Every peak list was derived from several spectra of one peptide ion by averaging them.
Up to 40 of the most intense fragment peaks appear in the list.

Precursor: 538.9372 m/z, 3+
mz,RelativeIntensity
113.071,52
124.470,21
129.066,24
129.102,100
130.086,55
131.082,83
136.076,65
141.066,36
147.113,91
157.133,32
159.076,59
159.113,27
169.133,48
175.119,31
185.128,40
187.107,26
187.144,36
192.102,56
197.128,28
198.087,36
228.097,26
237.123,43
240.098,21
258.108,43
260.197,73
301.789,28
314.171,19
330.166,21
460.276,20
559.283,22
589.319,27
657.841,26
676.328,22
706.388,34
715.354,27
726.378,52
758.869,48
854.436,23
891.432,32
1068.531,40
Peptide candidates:
* GTSSTLDVQHEAELK: 99%
Modifications: none
Chemical formula: C67H111N19O27
Calculated monoisotopic mass: 1613.7897 Da
Share of listed intensity explained: 45%
Bonds covered: 8 of 14
Explained peaks:
ion	m/z
y1	147.113
y2	260.197
y4	460.276
y5	589.319
y6	726.378
y7	854.436
y9	1068.531
b2	159.076
y1-18	129.102
y1-17	130.086
b2-18	141.066
b3-18	228.097
a2	131.082
int AEL	314.171
int TLD	330.166

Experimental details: The sample was taken from Escherichia coli. The experiment used HCD for fragmentation.